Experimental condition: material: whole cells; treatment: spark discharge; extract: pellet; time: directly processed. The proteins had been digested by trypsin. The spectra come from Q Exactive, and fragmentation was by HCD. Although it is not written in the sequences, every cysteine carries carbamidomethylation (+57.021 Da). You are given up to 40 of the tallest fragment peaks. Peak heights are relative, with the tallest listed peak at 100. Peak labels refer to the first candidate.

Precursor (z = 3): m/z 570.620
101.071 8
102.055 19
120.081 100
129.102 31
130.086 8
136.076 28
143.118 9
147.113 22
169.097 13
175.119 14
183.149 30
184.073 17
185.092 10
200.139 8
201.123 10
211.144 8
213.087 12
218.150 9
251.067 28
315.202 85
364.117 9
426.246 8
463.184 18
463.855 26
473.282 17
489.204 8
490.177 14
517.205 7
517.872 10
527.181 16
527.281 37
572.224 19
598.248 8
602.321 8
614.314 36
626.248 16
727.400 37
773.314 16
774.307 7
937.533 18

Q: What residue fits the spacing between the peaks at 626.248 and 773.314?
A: The residue mass of phenylalanine (F) is 147.068, which matches the gap of 147.066.

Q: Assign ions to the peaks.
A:
120.081 immonium F
315.202 y3
727.400 y7
527.281 y5
614.314 y6
129.102 y1-H2O
183.149 int(PI-CO)
136.076 immonium Y
147.113 y1
102.055 immonium E
937.533 y9
463.184 b4-CH4SO
773.314 b6
626.248 b5
527.181 b4
169.097 int(PA)
213.087 int(PD)
201.123 y2-NH3
185.092 int(SP)
218.150 y2
364.117 int(SEM[Oxidation])
130.086 y1-NH3
200.139 y2-H2O
211.144 int(PI)

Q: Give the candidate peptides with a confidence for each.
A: YSEM[Oxidation]VFPILSPDPAK
Conf.: 99%